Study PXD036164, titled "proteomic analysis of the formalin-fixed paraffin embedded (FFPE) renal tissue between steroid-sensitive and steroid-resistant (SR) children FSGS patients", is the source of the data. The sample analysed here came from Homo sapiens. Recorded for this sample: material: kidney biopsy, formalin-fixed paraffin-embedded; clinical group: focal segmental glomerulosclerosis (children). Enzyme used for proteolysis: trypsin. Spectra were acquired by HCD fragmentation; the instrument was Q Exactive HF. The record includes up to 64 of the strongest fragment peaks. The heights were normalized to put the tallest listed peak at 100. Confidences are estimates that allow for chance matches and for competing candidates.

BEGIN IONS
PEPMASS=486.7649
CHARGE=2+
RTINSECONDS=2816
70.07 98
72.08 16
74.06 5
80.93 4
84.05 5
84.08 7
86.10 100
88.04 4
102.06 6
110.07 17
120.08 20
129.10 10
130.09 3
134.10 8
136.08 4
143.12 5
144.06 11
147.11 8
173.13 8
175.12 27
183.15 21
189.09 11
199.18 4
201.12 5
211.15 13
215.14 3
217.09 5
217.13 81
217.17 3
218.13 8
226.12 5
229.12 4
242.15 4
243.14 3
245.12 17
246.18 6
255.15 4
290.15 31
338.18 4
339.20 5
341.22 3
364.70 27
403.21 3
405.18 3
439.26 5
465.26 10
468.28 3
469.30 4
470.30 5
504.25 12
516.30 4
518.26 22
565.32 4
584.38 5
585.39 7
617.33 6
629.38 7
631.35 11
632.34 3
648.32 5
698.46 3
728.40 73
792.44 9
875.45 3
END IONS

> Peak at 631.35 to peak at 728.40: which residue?
Subtraction gives 97.05, which matches the residue mass of proline (P) (97.05).

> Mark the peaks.
y1 175.12
y2 290.15
y3 405.18
y4 518.26
y5 631.35
y6 728.40
y6^2+ 364.70
a2 217.13
internal PI-CO 183.15
internal PI 211.15
internal PIID 439.26
immonium P 70.07
immonium L/I 86.10
immonium D 88.04
immonium F 120.08

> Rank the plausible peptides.
PFPIIDDR (confidence 0.99)

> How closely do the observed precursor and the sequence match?
The m/z calculates to 486.7611, so the error is +7.8 ppm.

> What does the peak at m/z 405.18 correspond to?
m/z 405.18 corresponds to y3, i.e. the last 3 residues (DDR), charge 1+.

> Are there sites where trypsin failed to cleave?
No missed sites.